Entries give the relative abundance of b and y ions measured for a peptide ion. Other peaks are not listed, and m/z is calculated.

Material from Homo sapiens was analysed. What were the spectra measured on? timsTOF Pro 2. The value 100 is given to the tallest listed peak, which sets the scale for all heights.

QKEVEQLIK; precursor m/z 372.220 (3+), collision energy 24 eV
mz 251.173 abund 27 [y4^2]
mz 260.197 abund 67 [y2]
mz 373.281 abund 80 [y3]
mz 386.203 abund 100 [b3]
mz 485.272 abund 57 [b4]
mz 501.340 abund 61 [y4]
mz 630.382 abund 86 [y5]
mz 729.451 abund 48 [y6]
mz 742.373 abund 63 [b6]
mz 858.493 abund 27 [y7]

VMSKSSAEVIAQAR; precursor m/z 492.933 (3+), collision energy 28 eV
mz 231.116 abund 25 [b2]
mz 246.156 abund 28 [y2]
mz 374.215 abund 26 [y3]
mz 410.697 abund 47 [b8^2]
mz 445.252 abund 74 [y4]
mz 446.243 abund 54 [b4]
mz 460.231 abund 30 [b9^2]
mz 516.278 abund 4 [y10^2]
mz 558.336 abund 100 [y5]
mz 620.307 abund 4 [b6]
mz 623.841 abund 22 [y12^2]
mz 657.404 abund 27 [y6]
mz 689.361 abund 22 [y13^2]
mz 691.344 abund 22 [b7]
mz 786.447 abund 26 [y7]
mz 820.387 abund 68 [b8]
mz 857.484 abund 11 [y8]
mz 919.455 abund 33 [b9]
mz 944.516 abund 25 [y9]
mz 1031.548 abund 13 [y10]
mz 1032.539 abund 32 [b10]

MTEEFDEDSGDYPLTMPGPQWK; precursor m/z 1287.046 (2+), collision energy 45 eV
mz 333.192 abund 25 [y2]
mz 491.181 abund 43 [b4]
mz 558.303 abund 30 [y4]
mz 615.325 abund 24 [y5]
mz 638.249 abund 16 [b5]
mz 712.378 abund 100 [y6]
mz 753.276 abund 27 [b6]
mz 843.418 abund 32 [y7]
mz 882.319 abund 23 [b7]
mz 944.466 abund 17 [y8]
mz 997.346 abund 7 [b8]
mz 1084.378 abund 23 [b9]
mz 1154.603 abund 30 [y10]
mz 1256.426 abund 25 [b11]
mz 1317.666 abund 40 [y11]
mz 1419.489 abund 25 [b12]